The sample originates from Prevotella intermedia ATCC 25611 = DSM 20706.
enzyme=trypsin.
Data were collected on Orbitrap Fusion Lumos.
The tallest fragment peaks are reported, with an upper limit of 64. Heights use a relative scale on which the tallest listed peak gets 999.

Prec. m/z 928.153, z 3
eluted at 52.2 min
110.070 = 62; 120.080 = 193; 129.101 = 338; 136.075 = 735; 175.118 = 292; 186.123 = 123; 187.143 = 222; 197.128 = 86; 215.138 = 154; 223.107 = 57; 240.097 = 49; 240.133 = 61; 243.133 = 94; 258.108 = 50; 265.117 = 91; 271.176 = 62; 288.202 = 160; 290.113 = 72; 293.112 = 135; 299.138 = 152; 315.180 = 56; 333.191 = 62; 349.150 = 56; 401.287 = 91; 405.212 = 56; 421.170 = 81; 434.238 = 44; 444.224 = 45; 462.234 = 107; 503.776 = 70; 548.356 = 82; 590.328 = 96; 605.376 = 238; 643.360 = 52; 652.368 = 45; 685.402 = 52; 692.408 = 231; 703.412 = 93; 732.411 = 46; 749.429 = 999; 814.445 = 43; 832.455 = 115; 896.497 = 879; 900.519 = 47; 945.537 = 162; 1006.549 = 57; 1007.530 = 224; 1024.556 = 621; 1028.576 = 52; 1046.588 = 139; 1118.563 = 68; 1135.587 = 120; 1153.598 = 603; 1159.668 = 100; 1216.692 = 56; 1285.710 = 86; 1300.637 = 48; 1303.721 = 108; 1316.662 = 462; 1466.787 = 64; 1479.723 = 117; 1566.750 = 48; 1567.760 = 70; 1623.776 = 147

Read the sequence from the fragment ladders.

Since the precursor at m/z 928.153 has charge 3+, its neutral mass is 2781.437 Da.

y series, read from the C-terminus, beginning at water plus a proton (19.018):
y1 175.118: +156.100 = R
y2 288.202: +113.084 = L/I
y3 401.287: +113.085 = L/I
y4 548.356: +147.069 = F
y5 605.376: +57.020 = G
y6 692.408: +87.032 = S
y7 749.429: +57.021 = G
y8 896.497: +147.068 = F
y9 1024.556: +128.059 = Q
y10 1153.598: +129.042 = E
y11 1316.662: +163.064 = Y
y12 1479.723: +163.061 = Y
y13 1566.750: +87.027 = S
y14 1623.776: +57.026 = G
Remaining mass between the last y ion and MH+: 1158.67 = a stretch that the mass alone does not identify

Take a proton (1.007) as the start and read the b series from the N-terminus:
b2 186.123: +185.116 = possibly G + K
b3 333.191: +147.068 = F
b4 462.234: +129.043 = E
b5 590.328: +128.094 = K
b6 703.412: +113.084 = L/I
b7 832.455: +129.043 = E
b8 945.537: +113.082 = L/I
b9 1046.588: +101.051 = T
b10 1159.668: +113.080 = L/I
b11 1216.692: +57.024 = G
b12 1303.721: +87.029 = S
b13 1466.787: +163.066 = Y

These steps get as far as [185.116 Da]FEKLELTLGSYYEQFGSGFLLR, leaving the gaps open. Read L as L or I.

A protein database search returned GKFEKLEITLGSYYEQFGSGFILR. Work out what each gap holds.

GK accounts for the 185.116 gap (calc. 185.116).
Whole peptide: calculated 2781.438 Da, measured 2781.437.

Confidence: 0.99
Matched peaks:
F immonium 120.080
Y immonium 136.075
y(1) 175.118
b(2) 186.123
internal IT-CO 187.143
internal IT-H2O 197.128
internal IT 215.138
b(4)-NH3^2 223.107
internal EQ-H2O 240.097
internal LE 243.133
internal EQ 258.108
internal YE-CO 265.117
y(2)-NH3 271.176
y(2) 288.202
internal YE 293.112
b(3)-H2O 315.180
b(3) 333.191
internal FGSG 349.150
y(3) 401.287
internal KFE 405.212
internal YEQ 421.170
a(4) 434.238
b(4)-H2O 444.224
b(4) 462.234
y(9)-H2O^2 503.776
y(4) 548.356
b(5) 590.328
y(5) 605.376
b(12)-H2O^2 643.360
b(12)^2 652.368
b(6)-H2O 685.402
y(6) 692.408
b(6) 703.412
y(7) 749.429
b(7)-H2O 814.445
b(7) 832.455
y(8) 896.497
b(8) 945.537
y(9)-H2O 1006.549
y(9)-NH3 1007.530
y(9) 1024.556
b(9)-H2O 1028.576
b(9) 1046.588
y(10)-H2O 1135.587
y(10) 1153.598
b(10) 1159.668
b(11) 1216.692
b(12)-H2O 1285.710
b(12) 1303.721
y(11) 1316.662
b(13) 1466.787
y(12) 1479.723
y(13) 1566.750
y(13) isotope 1567.760
y(14) 1623.776